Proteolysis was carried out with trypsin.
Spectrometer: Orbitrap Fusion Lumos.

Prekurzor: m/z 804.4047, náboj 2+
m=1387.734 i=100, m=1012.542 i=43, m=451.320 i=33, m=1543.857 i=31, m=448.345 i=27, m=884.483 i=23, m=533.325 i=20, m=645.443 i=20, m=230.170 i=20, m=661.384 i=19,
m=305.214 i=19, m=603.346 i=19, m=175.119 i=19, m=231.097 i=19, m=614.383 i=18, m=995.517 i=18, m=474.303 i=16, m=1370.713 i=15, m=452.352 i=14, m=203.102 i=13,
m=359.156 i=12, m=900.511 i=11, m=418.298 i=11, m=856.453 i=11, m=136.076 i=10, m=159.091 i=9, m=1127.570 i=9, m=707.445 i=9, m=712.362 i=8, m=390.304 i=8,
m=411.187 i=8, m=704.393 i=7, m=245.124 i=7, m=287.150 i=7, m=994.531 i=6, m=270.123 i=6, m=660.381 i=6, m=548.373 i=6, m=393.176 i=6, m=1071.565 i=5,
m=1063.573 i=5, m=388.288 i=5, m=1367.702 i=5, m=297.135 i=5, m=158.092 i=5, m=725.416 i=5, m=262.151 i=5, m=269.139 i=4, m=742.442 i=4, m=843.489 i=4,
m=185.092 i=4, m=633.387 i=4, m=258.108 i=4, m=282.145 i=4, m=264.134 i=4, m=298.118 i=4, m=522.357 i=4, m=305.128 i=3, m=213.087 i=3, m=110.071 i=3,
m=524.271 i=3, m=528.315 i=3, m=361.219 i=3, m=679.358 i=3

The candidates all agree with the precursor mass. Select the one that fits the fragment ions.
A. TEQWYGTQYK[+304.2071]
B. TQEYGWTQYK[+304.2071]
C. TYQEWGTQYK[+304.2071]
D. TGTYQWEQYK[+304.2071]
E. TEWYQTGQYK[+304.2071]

Result: A, TEQWYGTQYK[+304.2071]. Matched b and y ions stand at 8 for A, 5 for B, 6 for C, 3 for D and 5 for E.

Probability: 99%
Fragment matches: 451.320 = y1; 305.214 = whole tag; 231.097 = b2; 614.383 = y2; 203.102 = a2; 359.156 = b3; 900.511 = y5; 136.076 = Imm-Y; 159.091 = Imm-W; 1063.573 = y6; 725.416 = y3-NH3; 742.442 = y3; 843.489 = y4; 213.087 = b2-H2O